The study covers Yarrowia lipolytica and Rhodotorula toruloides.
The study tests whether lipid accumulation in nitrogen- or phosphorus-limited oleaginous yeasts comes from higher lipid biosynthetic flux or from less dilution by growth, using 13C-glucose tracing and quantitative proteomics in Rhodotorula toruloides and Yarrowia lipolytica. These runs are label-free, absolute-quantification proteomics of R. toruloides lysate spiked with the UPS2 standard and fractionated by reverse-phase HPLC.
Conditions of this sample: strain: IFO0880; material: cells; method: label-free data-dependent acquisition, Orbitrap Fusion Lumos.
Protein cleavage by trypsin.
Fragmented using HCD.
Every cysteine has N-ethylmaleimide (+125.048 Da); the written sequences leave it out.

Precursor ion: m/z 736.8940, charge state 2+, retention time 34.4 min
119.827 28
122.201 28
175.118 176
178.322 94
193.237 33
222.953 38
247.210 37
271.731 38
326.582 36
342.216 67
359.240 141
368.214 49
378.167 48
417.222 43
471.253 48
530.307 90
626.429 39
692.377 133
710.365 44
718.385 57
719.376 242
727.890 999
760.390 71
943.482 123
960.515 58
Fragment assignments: y1 = 175.118, y3 = 417.222, y4 = 530.307, parent-H2O++ = 727.890, y6 = 760.390, b8 = 943.482, y8 = 960.515
Proposed peptides:
  QLRDTVTEIQNR (confidence 0.90)
PTMs: none
Formula: C60H105N21O22
Calculated monoisotopic mass: 1471.7743 Da
Precursor error: -0.6 ppm
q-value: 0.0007
Stretches of unproven order: Q1-D4, T5-V6, T7-E8, Q10-N11